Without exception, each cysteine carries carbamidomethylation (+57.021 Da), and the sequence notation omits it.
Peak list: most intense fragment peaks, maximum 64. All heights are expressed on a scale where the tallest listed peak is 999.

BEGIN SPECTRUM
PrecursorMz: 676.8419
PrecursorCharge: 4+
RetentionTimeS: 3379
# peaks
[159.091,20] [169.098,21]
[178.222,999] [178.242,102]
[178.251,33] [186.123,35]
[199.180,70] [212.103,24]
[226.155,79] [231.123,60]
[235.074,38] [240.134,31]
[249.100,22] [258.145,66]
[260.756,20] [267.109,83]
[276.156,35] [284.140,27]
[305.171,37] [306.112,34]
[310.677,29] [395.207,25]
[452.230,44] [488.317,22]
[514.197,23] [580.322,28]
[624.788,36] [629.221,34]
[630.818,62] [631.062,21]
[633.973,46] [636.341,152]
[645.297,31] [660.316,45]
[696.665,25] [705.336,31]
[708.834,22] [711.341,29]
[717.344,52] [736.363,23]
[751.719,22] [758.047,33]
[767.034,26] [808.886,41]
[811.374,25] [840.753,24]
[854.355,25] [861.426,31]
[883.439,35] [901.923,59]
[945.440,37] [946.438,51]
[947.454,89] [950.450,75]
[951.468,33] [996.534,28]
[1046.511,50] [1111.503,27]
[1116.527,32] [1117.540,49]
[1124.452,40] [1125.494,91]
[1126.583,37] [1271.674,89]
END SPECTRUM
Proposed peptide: GKHEKPKPWDDDPNIDRWTIEK (prob. 90%)
Mods: none; Chemical formula: C121H182N34O37; Calculated monoisotopic mass: 2703.3405 Da; Cleavages seen: 8 of 21; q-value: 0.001
Labelled peaks:
y(2): 276.156
y(10): 1271.674
y(10)^2: 636.341
y(13)^2: 808.886
y(14)^2: 901.923
y(15)^2: 950.450
y(15)^3: 633.973
y(18)^3: 751.719
b(2): 186.123
b(4): 452.230
b(5): 580.322
b(12)^2: 717.344
y(2)-H2O: 258.145
b(2)-NH3: 169.098
b(3)-H2O: 305.171
b(12)-NH3^2: 708.834
int(KHE): 395.207
int(PWDD): 514.197
int(PWDDD): 629.221
W immonium: 159.091

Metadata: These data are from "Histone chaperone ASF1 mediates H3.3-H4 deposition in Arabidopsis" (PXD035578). Sample organism: Arabidopsis thaliana. Conditions of this sample: strain: Col-0; method: IP-MS, 140 min gradient, Orbitrap. The peptides result from digestion with trypsin. Acquired with HCD fragmentation.